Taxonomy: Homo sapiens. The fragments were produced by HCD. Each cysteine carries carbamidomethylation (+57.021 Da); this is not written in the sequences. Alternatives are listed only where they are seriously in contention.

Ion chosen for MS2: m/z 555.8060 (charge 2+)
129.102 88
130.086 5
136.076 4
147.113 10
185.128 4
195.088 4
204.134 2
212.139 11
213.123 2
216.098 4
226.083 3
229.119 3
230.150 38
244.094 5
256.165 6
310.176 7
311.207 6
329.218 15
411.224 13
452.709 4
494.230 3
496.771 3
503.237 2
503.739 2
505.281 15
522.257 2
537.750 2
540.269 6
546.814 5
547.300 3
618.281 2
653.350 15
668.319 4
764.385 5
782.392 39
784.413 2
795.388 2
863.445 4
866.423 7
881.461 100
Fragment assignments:
147.113 y1
310.176 y2
411.224 y3
540.269 y4
653.350 y5
782.392 y6
881.461 y7
505.281 y8^2+
230.150 b2
329.218 b3
129.102 y1-H2O
130.086 y1-NH3
522.257 y4-H2O
764.385 y6-H2O
863.445 y7-H2O
496.771 y8-NH3^2+
212.139 b2-H2O
213.123 b2-NH3
311.207 b3-H2O
784.413 b7-NH3
229.119 int VE
136.076 imm Y
Candidate: TKVELETYK
ID confidence: 99%
Runners-up: -
Chemical formula: C50H83N11O17; Monoisotopic mass: 1109.5968 Da; Share of listed intensity explained: 86%; Bond coverage: 8 of 8; From protein: RUN and FYVE domain-containing protein 1 (RUFY1, Q96T51)